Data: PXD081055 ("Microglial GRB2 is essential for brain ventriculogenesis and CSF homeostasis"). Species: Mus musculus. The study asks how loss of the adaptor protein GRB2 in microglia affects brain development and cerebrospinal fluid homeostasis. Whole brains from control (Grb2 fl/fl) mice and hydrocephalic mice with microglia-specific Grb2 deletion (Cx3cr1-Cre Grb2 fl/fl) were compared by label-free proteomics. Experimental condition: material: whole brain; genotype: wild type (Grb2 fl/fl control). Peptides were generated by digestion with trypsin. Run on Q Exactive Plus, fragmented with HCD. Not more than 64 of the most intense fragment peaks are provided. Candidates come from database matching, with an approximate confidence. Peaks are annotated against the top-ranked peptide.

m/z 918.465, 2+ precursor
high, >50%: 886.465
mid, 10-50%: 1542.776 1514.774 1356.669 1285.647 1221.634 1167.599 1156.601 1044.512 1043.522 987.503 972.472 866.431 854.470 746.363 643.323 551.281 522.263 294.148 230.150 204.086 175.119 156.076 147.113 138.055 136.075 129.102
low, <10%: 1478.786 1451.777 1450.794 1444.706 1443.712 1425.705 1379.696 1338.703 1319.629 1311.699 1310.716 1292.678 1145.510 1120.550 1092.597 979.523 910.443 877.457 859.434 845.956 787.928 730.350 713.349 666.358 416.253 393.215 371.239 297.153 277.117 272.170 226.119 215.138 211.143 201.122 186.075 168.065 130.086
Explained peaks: 886.465 -> precursor-CH4SO++ | 129.102 -> y1-H2O | 294.148 -> y2 | 1043.522 -> b9 | 522.263 -> b9++ | 230.150 -> y2-CH4SO | 1156.601 -> b10 | 147.113 -> y1 | 1285.647 -> b11 | 972.472 -> b8 | 643.323 -> b11++ | 1542.776 -> b14 | 551.281 -> y5 | 1356.669 -> b12 | 130.086 -> y1-NH3 | 215.138 -> b2 | 1444.706 -> b13 iso1 | 1425.705 -> b13-H2O | 393.215 -> y3 | 1478.786 -> b14-CH4SO | 371.239 -> b3 | 713.349 -> b13-H2O++ | 1092.597 -> b10-CH4SO | 730.350 -> b6 | 1443.712 -> b13 | 979.523 -> b9-CH4SO | 859.434 -> y15-NH3++ | 416.253 -> y4-CH4SO | 1292.678 -> b12-CH4SO | 277.117 -> y2-NH3 | 666.358 -> b6-CH4SO
Top candidate: TIRPM[+15.9949]DIEAIEASVM[+15.9949]K
Confidence in the match: very strong
Calculated monoisotopic mass: 1834.9169 Da
Share of listed intensity explained: 54%
Backbone bonds with an ion: 11 of 15
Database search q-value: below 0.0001
Source protein: Pyruvate dehydrogenase E1 component subunit beta, mitochondrial (Pdhb, Q9D051)
Position in protein: 270-285
Taxon: Mus musculus